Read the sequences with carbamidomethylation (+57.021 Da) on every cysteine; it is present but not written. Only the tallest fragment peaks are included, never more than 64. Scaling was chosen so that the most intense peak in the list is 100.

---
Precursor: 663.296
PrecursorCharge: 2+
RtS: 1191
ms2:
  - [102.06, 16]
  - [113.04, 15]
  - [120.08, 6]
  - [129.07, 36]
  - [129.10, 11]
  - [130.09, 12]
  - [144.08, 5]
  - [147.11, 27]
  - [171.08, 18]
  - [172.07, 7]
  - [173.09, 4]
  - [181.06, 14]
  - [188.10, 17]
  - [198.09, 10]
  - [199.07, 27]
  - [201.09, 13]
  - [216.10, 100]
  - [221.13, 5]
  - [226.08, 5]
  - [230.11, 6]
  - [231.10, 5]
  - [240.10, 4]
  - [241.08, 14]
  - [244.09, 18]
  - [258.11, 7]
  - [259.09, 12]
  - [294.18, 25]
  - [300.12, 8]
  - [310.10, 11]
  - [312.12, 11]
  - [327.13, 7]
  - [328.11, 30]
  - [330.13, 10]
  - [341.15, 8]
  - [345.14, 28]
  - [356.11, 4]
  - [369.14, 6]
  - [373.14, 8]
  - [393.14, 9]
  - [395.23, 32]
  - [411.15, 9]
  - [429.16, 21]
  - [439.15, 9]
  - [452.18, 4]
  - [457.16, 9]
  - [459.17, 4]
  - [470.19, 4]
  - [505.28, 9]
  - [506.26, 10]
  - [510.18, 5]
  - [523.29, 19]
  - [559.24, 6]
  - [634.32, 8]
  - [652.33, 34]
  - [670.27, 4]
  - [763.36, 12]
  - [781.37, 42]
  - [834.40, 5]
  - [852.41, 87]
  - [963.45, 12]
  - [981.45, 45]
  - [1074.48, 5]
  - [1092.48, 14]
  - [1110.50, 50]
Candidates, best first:
  TNEEAEEQTFK (0.99)
PTMs: none
Molecular formula: C55H84N14O24
Calculated mass: 1324.5783 Da
Matched intensity: 79%
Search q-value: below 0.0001
From protein: RanBD1 domain-containing protein (FUG_LOCUS133134, A0A4E9DW41)
Residues: 107-117
Observed mass: 1324.577 Da
Residues the ladder does not order: T1-N2
Peak assignments:
147.11 y1
294.18 y2
395.23 y3
523.29 y4
652.33 y5
781.37 y6
852.41 y7
981.45 y8
1110.50 y9
216.10 b2
345.14 b3
129.10 y1-H2O
130.09 y1-NH3
505.28 y4-H2O
506.26 y4-NH3
634.32 y5-H2O
763.36 y6-H2O
834.40 y7-H2O
963.45 y8-H2O
1092.48 y9-H2O
198.09 b2-H2O
199.07 b2-NH3
327.13 b3-H2O
328.11 b3-NH3
457.16 b4-NH3
188.10 a2
173.09 EA-CO internal
201.09 EA internal
226.08 NE-H2O internal
230.11 QT internal
231.10 EE-CO internal
240.10 EQ-H2O internal
241.08 EE-H2O internal
244.09 NE internal
258.11 EQ internal
259.09 EE internal
312.12 EEA-H2O internal
330.13 EEA internal
373.14 NEE internal
459.17 EEAE internal
102.06 imm E
120.08 imm F

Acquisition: Taxon: Fusarium graminearum. Conditions of this sample: extract: stress granule-enriched fraction. Enzyme: trypsin. The instrument in this experiment was Q Exactive.